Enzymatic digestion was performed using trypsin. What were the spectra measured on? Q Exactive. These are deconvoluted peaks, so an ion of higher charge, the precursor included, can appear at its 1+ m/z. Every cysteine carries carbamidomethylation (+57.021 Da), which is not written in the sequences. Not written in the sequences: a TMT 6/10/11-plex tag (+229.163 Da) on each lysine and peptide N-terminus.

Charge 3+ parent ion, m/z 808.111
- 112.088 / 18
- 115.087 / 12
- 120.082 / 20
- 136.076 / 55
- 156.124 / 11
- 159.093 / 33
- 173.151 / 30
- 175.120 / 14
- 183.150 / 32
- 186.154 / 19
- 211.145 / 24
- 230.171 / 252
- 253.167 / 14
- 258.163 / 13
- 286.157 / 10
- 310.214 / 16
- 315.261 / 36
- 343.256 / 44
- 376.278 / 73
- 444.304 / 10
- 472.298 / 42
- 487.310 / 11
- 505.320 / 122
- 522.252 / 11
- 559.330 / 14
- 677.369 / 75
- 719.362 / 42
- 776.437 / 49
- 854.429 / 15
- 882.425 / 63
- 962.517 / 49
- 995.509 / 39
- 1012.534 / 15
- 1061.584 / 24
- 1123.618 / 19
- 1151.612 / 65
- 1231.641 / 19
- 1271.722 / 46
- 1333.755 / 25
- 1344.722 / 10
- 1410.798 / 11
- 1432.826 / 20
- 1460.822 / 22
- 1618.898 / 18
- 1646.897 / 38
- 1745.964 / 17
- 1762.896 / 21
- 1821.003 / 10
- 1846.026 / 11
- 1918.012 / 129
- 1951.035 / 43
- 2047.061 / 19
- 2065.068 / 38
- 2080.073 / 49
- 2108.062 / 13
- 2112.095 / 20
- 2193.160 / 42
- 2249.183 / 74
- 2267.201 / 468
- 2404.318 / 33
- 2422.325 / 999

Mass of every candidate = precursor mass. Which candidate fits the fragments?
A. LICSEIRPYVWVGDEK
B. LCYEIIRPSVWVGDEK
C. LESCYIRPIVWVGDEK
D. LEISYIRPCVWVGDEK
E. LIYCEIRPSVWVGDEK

Which one? C, LESCYIRPIVWVGDEK. The b and y ion matches total 14 for A, 14 for B, 21 for C, 16 for D and 14 for E.

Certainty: 99%
Fragment matches: 112.088 -> immonium R-NH3, 136.076 -> immonium Y, 159.093 -> immonium W, 230.171 -> intact tag, 310.214 -> PIV internal, 315.261 -> a1, 343.256 -> b1, 376.278 -> y1, 444.304 -> a2, 472.298 -> b2, 487.310 -> y2-H2O, 505.320 -> y2, 559.330 -> b3, 677.369 -> y4, 719.362 -> b4, 776.437 -> y5, 854.429 -> a5, 882.425 -> b5, 962.517 -> y6, 995.509 -> b6, 1061.584 -> y7, 1123.618 -> a7, 1151.612 -> b7, 1231.641 -> b8-NH3, 1271.722 -> y9, 1344.722 -> b9-NH3, 1410.798 -> y10-NH3, 1432.826 -> a10, 1460.822 -> b10, 1618.898 -> a11, 1646.897 -> b11, 1745.964 -> b12, 1918.012 -> b14, 1951.035 -> y14, 2047.061 -> b15, 2080.073 -> y15, 2422.325 -> parent